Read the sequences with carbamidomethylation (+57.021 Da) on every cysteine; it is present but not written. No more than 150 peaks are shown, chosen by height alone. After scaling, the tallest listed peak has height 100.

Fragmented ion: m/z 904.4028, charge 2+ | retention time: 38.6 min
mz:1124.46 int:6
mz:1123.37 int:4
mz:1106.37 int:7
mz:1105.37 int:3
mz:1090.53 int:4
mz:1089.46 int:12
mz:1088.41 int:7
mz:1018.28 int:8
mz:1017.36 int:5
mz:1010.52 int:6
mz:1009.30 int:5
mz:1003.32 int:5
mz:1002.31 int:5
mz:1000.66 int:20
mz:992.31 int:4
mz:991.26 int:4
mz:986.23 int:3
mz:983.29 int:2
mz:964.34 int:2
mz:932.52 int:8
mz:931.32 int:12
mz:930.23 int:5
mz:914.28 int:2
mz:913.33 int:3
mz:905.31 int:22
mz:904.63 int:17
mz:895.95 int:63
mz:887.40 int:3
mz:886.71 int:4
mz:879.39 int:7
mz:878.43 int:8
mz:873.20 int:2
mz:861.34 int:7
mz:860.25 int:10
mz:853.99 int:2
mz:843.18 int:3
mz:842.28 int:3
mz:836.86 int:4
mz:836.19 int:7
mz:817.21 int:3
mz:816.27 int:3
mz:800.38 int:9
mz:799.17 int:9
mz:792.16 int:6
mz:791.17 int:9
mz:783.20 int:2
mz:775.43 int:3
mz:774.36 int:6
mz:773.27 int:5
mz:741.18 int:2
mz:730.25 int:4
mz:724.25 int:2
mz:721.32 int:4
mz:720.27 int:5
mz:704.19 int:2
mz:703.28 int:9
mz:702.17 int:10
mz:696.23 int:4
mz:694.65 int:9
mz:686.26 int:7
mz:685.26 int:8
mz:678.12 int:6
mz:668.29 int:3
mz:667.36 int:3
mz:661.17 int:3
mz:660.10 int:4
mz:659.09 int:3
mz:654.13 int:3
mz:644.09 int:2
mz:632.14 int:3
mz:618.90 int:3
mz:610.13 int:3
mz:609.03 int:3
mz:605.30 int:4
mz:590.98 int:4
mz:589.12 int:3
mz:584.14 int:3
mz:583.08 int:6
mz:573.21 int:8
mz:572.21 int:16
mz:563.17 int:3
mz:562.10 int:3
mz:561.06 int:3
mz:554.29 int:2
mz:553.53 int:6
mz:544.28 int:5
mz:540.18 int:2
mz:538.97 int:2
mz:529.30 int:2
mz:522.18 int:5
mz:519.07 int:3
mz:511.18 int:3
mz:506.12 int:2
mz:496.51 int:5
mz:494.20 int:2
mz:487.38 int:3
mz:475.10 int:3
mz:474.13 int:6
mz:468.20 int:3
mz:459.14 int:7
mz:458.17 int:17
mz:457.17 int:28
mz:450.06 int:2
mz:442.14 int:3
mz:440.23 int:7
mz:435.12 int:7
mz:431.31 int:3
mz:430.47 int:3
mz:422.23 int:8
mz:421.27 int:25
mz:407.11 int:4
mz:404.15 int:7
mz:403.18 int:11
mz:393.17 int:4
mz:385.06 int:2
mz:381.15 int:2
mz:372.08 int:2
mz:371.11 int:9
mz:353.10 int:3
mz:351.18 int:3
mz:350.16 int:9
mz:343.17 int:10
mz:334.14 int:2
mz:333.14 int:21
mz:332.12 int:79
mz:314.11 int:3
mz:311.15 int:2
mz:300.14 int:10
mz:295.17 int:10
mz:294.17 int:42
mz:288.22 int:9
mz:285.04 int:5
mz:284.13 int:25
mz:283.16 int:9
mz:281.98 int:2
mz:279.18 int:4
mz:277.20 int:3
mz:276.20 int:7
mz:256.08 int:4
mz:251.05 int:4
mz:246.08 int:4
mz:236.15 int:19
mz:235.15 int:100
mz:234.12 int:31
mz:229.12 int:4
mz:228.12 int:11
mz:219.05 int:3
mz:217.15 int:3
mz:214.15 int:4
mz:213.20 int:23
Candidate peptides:
#1 HPDAPSDASMNLDYFK	near certain, 99%
Elemental formula: C79H114N20O27S; Backbone bonds with an ion: 12 of 15; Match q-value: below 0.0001; Organism: Bacillus subtilis
Marked peaks: 294.17 is y2 +FK, 457.17 is y3 +Y, 572.21 is y4 +D, 799.17 is y6 +NL, 694.65 is y12^2, 235.15 is b2 +HP, 350.16 is b3 +D, 421.27 is b4 +A, 605.30 is b6 +PS, 720.27 is b7 +D, 791.17 is b8 +A, 878.43 is b9 +S, 1009.30 is b10 +M, 1123.37 is b11 +N, 217.15 is b2-H2O, 332.12 is b3-H2O, 403.18 is b4-H2O, 702.17 is b7-H2O, 773.27 is b8-H2O, 860.25 is b9-H2O, 393.17 is a4, 351.18 is b3 isotope, 422.23 is b4 isotope, 573.21 is y4 isotope, 792.16 is b8 isotope

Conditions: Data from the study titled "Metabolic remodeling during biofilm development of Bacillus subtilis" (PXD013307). In terms of species, the sample is from Bacillus subtilis subsp. subtilis NCIB 3610 = ATCC 6051 = DSM 10. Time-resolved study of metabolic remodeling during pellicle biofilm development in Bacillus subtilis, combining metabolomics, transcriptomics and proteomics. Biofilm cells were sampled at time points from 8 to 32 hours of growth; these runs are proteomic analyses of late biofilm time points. Digestion protease: trypsin. Ions fragmented via HCD. Low-resolution MS/MS; allow 0.5 m/z on fragment masses.